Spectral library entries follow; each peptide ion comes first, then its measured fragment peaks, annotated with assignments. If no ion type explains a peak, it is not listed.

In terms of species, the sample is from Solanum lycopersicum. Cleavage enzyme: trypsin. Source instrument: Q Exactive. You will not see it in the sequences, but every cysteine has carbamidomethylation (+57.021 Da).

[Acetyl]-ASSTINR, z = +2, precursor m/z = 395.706
mz=114.055 int=33 b1+
mz=158.092 int=12 y1-NH3+
mz=175.119 int=100 y1+
mz=201.088 int=6 b2+
mz=272.137 int=21 y2-NH3+
mz=289.162 int=32 y2+
mz=402.245 int=49 y3+
mz=503.293 int=63 y4+
mz=573.302 int=7 y5-NH3+
mz=590.324 int=38 y5+
mz=677.360 int=35 y6+
Probability correct: 0.99

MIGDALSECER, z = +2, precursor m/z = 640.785
mz=157.134 int=1 int AL-CO
mz=173.130 int=6 int LS-CO
mz=175.119 int=12 y1+
mz=185.128 int=7 int AL
mz=201.124 int=5 int LS
mz=217.137 int=94 a2+
mz=244.093 int=5 int GDA
mz=245.132 int=15 b2+
mz=286.140 int=4 int IGD
mz=302.154 int=3 b3+
mz=304.161 int=2 y2+
mz=357.177 int=6 int IGDA
mz=417.180 int=4 b4+
mz=464.189 int=6 y3+
mz=488.217 int=2 b5+
mz=593.234 int=5 y4+
mz=680.266 int=36 y5+
mz=793.350 int=22 y6+
mz=864.388 int=33 y7+
mz=979.416 int=13 y8+
mz=1018.419 int=4 y9-H2O+
mz=1036.437 int=100 y9+
mz=1149.519 int=9 y10+
Probability correct: 0.99

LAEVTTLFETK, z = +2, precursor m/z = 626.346
mz=120.081 int=45 imm. F
mz=129.103 int=29 y1-H2O+
mz=130.086 int=7 y1-NH3+
mz=147.113 int=23 y1+
mz=157.134 int=90 a2+
mz=183.113 int=6 int VT-H2O
mz=185.128 int=100 b2+
mz=187.144 int=5 int TL-CO
mz=201.086 int=11 int AE
mz=201.123 int=35 int VT
mz=215.139 int=7 int TL
mz=229.118 int=5 int EV
mz=230.151 int=5 y2-H2O+
mz=248.161 int=29 y2+
mz=261.158 int=9 int LF
mz=277.119 int=6 int FE
mz=300.158 int=6 int AEV
mz=314.171 int=43 b3+
mz=359.193 int=9 y3-H2O+
mz=377.206 int=6 y3+
mz=378.163 int=5 int FET
mz=390.203 int=5 int LFE
mz=524.270 int=36 y4+
mz=637.356 int=21 y5+
mz=720.395 int=6 y6-H2O+
mz=738.406 int=25 y6+
mz=839.451 int=67 y7+
mz=938.519 int=31 y8+
mz=1049.556 int=7 y9-H2O+
mz=1067.560 int=40 y9+
mz=1138.592 int=19 y10+
Probability correct: 0.99